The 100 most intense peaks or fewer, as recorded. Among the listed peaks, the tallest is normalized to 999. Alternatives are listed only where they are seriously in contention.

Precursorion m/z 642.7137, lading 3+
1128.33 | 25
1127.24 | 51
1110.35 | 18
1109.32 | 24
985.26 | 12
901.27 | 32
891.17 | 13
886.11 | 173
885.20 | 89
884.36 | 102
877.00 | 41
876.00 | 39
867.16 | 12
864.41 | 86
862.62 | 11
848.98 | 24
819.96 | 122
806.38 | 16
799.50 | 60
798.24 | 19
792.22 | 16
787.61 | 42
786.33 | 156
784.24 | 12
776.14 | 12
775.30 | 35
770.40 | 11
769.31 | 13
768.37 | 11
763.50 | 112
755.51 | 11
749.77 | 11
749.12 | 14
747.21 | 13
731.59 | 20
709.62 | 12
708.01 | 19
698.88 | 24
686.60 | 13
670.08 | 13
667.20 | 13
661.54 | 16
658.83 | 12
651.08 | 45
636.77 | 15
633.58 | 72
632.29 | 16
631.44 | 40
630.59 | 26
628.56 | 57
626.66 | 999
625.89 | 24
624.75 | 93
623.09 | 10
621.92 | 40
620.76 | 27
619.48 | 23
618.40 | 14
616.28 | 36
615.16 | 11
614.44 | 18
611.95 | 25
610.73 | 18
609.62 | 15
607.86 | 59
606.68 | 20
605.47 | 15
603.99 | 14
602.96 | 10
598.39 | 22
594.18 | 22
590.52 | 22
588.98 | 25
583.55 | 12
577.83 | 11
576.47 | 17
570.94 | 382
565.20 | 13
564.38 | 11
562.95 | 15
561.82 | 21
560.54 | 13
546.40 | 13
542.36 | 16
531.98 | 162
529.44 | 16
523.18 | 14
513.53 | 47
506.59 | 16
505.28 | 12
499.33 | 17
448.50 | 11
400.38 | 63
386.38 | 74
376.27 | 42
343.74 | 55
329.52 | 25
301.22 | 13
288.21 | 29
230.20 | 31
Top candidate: (tmt)-VK(tmt)LPEDC(cam)PQLLR [very high]
Modified residues: a TMT 6/10/11-plex tag on the N-terminus, a TMT 6/10/11-plex tag on K2 and carbamidomethylation on C7 | Molecular formula: C80[13C]8H150N20[15N]2O23S | Calculated monoisotopic mass: 1925.1174 Da | Mass error: +1.0 ppm | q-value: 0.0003 | Source protein: Plexin-A4 (PLXNA4, Q9HCM2) | Location: 695-706 | Order taken from the database: V1-K2, P4-E5, P8-Q9, L11-R12
Fragment matches: 626.66 (y5) | 570.94 (b6^2) | 786.33 (y6) | 819.96 (b10^2) | 763.50 (b9^2) | 884.36 (y7-NH3) | 400.38 (b3^2) | 343.74 (b2^2) | 651.08 (b7^2) | 901.27 (y7) | 288.21 (y2) | 620.76 (y10^2)

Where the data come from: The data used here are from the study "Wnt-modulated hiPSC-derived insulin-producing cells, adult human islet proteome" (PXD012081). The sample was obtained from Homo sapiens. Experimental condition: run type: fraction series; material: hiPSC-derived pancreatic endocrine cells and adult pancreatic islets (mixed in TMT pool); extract: basic pH reversed-phase peptide fraction. Digestion enzyme: trypsin. Which instrument and fragmentation? Orbitrap Fusion and CID. Fragment masses are of low resolution, good to about 0.5 m/z.